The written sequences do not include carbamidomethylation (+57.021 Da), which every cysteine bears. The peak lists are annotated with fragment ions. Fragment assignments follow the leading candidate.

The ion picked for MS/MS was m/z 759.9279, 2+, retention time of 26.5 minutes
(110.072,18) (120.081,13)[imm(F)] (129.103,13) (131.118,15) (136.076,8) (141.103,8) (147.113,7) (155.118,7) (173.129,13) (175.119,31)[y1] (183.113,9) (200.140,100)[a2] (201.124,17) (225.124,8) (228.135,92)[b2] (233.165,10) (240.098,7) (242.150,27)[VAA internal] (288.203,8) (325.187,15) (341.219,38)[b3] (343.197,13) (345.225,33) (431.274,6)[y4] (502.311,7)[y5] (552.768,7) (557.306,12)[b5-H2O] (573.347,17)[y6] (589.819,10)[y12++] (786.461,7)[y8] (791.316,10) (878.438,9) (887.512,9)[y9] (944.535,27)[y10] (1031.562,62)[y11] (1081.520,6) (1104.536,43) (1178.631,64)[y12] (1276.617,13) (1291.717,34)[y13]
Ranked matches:
  NILFSGTNVAAGKAR | 99%
PTMs: none | Chemical formula: C66H111N21O20 | Calculated mass: 1517.8314 Da | Error: +6.5 ppm | Explained intensity: 65% | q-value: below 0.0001 | Measured neutral mass: 1517.841 Da | Order taken from the database: N1-I2, N8-V9, G12-A14

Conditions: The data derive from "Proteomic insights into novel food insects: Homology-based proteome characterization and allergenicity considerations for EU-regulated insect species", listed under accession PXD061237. Six edible insect species were profiled by nanoflow LC-MS/MS to build homology-based protein databases and detect allergens. The design compares species rather than treatments. Conditions of this sample: material: dried whole insect powder. Proteins were cut into peptides with trypsin. Mass spectrometer used: Q Exactive HF.